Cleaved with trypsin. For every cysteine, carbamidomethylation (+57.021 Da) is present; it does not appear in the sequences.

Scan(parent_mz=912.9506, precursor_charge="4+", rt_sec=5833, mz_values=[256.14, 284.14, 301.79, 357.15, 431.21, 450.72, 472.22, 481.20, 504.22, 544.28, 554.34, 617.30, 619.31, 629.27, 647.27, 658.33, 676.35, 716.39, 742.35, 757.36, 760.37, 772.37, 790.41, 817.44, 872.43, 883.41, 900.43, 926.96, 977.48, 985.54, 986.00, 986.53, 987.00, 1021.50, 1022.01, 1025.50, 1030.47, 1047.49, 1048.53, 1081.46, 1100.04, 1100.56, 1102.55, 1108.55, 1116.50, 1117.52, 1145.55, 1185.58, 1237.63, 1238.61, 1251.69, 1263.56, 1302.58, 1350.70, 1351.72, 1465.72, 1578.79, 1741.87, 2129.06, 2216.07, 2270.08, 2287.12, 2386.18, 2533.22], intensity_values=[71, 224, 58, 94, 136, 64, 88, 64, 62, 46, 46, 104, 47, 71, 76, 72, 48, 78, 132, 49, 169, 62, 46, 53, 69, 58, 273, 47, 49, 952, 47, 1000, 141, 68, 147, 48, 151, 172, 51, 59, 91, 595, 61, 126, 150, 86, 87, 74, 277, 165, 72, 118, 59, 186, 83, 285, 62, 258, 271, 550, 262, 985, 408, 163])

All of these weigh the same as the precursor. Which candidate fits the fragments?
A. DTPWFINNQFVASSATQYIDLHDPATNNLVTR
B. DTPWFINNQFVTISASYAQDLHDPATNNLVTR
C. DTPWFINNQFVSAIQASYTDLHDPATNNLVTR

Answer: A
b and y ions with a match: 22 for A, 15 for B and 16 for C.

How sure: near certain
Ions assigned:
- 2287.12: y21
- 985.54: y9
- 1100.56: y10
- 2216.07: y20
- 2386.18: y22
- 1465.72: y13
- 1237.63: y11
- 2129.06: y19
- 2270.08: y21-NH3
- 1741.87: y15
- 1350.70: y12
- 760.37: b6
- 2533.22: y23
- 1116.50: b9
- 742.35: b6-H2O
- 1108.55: y20 2+
- 1263.56: b10
- 357.15: int(NNQ)
- 1100.04: y20-NH3 2+
- 716.39: y6
- 647.27: b5
- 658.33: int(PWFIN)
- 629.27: b5-H2O
- 1021.50: y18 2+
- 481.20: int(DLHD)
- 504.22: int(NNQF)
- 772.37: int(PWFINN)
- 1578.79: y14
- 817.44: y7
- 977.48: y17-NH3 2+
- 986.00: y17 2+
- 926.96: y16-NH3 2+
- 619.31: y11 2+
- 544.28: int(PWFI)